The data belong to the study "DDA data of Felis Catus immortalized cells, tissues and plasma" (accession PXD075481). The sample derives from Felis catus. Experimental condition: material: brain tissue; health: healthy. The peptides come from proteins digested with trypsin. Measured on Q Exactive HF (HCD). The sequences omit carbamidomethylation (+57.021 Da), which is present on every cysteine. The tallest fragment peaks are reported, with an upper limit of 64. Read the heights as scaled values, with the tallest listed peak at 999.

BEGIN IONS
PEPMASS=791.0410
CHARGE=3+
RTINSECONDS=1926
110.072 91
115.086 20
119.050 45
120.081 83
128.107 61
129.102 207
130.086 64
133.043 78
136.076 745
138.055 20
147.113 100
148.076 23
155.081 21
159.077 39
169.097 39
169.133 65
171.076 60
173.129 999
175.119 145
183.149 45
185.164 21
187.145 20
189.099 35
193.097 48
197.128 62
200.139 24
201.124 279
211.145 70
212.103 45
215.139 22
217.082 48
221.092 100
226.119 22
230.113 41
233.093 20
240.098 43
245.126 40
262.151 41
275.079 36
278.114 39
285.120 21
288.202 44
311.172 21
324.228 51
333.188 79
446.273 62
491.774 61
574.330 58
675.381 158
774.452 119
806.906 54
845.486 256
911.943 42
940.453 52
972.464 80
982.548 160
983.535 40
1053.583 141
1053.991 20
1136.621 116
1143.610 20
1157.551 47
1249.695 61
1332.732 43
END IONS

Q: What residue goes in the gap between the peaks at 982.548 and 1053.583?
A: Spacing 71.035 -> alanine (A), residue mass 71.037.

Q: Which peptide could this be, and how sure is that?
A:
1) TVYGGGCSEM[Oxidation]LM[Oxidation]AHAVTQLASR | 99%

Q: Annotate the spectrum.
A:
110.07  H immonium
133.04  C(cam) immonium
136.08  Y immonium
159.08  internal AS
173.13  a2
175.12  y1
193.10  internal YG-CO
201.12  b2
212.10  internal TQ-H2O
217.08  internal SE
221.09  internal YG
230.11  internal TQ
245.13  y2-NH3
262.15  y2
275.08  internal GGC
278.11  internal YGG
333.19  y3
446.27  y4
491.77  y9 2+
574.33  y5
675.38  y6
774.45  y7
845.49  y8
982.55  y9
1053.58  y10
1136.62  y11-CH4SO

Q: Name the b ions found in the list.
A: b2.

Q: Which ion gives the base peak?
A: The peak at m/z 173.129 belongs to a2, i.e. the first 2 residues (TV), charge 1+, minus CO.

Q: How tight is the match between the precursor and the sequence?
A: Theoretical m/z 791.0328; mass error +10.3 ppm.